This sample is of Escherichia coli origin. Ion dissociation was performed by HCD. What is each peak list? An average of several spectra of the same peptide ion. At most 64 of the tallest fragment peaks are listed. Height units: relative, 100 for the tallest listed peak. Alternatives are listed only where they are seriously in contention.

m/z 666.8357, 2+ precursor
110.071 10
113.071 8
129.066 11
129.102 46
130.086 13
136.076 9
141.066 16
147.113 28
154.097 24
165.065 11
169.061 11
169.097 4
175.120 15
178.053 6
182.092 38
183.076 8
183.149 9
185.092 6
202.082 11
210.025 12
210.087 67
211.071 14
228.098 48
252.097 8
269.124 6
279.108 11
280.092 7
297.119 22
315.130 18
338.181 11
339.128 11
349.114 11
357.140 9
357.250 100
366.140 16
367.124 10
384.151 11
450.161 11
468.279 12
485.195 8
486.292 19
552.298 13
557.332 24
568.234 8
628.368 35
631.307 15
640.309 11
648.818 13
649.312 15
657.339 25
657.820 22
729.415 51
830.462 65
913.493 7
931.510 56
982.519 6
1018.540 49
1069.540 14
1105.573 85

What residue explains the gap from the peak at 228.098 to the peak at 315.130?
Measured gap 87.032 versus residue mass 87.032: a match to serine (S).

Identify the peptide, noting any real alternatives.
1. (ac)-ANSSTTTAAEPLK | 99%

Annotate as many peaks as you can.
- y1-H2O+, 129.102
- y1-NH3+, 130.086
- y1+, 147.113
- internal NS, 202.082
- b2-H2O+, 210.087
- b2-NH3+, 211.071
- b2+, 228.098
- b3-H2O+, 297.119
- b3+, 315.130
- y3+, 357.250
- b4-H2O+, 384.151
- y4-H2O+, 468.279
- b5-H2O+, 485.195
- y4+, 486.292
- y5+, 557.332
- y6+, 628.368
- y7+, 729.415
- y8+, 830.462
- y9-H2O+, 913.493
- y9+, 931.510
- y10+, 1018.540
- y11+, 1105.573

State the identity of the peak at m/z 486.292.
The annotation at m/z 486.292 is y4+, which stands for the last 4 residues (EPLK), charge 1+.